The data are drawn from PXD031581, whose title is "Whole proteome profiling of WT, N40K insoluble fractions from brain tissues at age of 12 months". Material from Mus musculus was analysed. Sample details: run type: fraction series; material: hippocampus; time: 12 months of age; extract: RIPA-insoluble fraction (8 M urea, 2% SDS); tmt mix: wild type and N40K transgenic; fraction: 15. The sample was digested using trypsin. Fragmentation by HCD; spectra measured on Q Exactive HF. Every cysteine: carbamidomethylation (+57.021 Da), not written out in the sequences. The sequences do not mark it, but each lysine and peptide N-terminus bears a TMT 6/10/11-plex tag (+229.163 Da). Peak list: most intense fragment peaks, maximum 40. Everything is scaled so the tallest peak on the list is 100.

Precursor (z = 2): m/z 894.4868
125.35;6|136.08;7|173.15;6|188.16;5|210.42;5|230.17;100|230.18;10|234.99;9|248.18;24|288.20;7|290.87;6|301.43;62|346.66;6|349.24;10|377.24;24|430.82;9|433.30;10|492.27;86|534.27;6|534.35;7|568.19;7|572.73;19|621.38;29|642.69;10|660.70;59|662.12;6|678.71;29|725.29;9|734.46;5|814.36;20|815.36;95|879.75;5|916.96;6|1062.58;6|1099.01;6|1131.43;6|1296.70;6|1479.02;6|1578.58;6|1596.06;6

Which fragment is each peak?
  433.30 y2 +GK
  534.35 y3 +T
  621.38 y4 +S
  734.46 y5 +I
  1296.70 y11
  377.24 b1 +F
  492.27 b2 +D
  349.24 a1
  136.08 imm. Y
  230.17 whole tag

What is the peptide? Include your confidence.
FDPGSTGYISTGK, probability 99%

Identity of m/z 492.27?
m/z 492.27: b2, the first 2 residues (FD), charge 1+.